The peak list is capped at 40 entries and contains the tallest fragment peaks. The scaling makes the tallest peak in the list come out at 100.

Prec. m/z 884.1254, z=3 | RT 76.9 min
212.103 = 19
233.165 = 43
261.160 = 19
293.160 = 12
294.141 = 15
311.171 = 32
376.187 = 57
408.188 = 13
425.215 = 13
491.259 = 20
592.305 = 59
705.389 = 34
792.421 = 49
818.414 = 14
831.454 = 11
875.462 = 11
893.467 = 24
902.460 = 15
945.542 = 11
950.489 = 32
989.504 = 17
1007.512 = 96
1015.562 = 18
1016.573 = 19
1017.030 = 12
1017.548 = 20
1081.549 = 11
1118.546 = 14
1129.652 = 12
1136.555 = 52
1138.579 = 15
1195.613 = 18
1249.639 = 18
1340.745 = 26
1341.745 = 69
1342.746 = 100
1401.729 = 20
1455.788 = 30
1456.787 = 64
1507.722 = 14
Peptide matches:
1. LFDLEGNLIKEELEGGTSLTTNTR [high]
Modified residues: none; Chemical formula: C114H188N30O42; Theoretical neutral mass: 2649.3497 Da; Matched intensity: 57%; Backbone bonds with an ion: 16 of 23; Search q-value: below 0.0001
Peak identities:
212.103 = 19 "?"
233.165 = 43 "a2"
261.160 = 19 "b2"
293.160 = 12 "?"
294.141 = 15 "?"
311.171 = 32 "?"
376.187 = 57 "b3"
408.188 = 13 "?"
425.215 = 13 "?"
491.259 = 20 "y4"
592.305 = 59 "y5"
705.389 = 34 "y6"
792.421 = 49 "y7"
818.414 = 14 "y15(2+)"
831.454 = 11 "?"
875.462 = 11 "y8-18"
893.467 = 24 "y8"
902.460 = 15 "b8"
945.542 = 11 "?"
950.489 = 32 "y9"
989.504 = 17 "y10-18"
1007.512 = 96 "y10"
1015.562 = 18 "?"
1016.573 = 19 "?"
1017.030 = 12 "y19(2+)"
1017.548 = 20 "?"
1081.549 = 11 "y20(2+)"
1118.546 = 14 "y11-18"
1129.652 = 12 "?"
1136.555 = 52 "y11"
1138.579 = 15 "?"
1195.613 = 18 "y22(2+)"
1249.639 = 18 "y12"
1340.745 = 26 "?"
1341.745 = 69 "?"
1342.746 = 100 "?"
1401.729 = 20 "b12"
1455.788 = 30 "?"
1456.787 = 64 "?"
1507.722 = 14 "y14"

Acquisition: This one is from Maribacter sp. MAR_2009_72. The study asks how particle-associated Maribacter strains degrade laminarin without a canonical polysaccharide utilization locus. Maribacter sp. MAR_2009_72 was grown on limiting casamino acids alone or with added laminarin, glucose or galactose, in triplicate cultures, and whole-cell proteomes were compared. Recorded for this sample: strain: MAR_2009_72 (DSM 29384); material: cells; medium: HaHa_100V with 0.3 g/L casamino acids; treatment: galactose; dose: 2 g/L; time: harvest at OD600 0.25. Proteolysis was carried out with trypsin. Fragmentation by HCD; spectra measured on Q Exactive HF.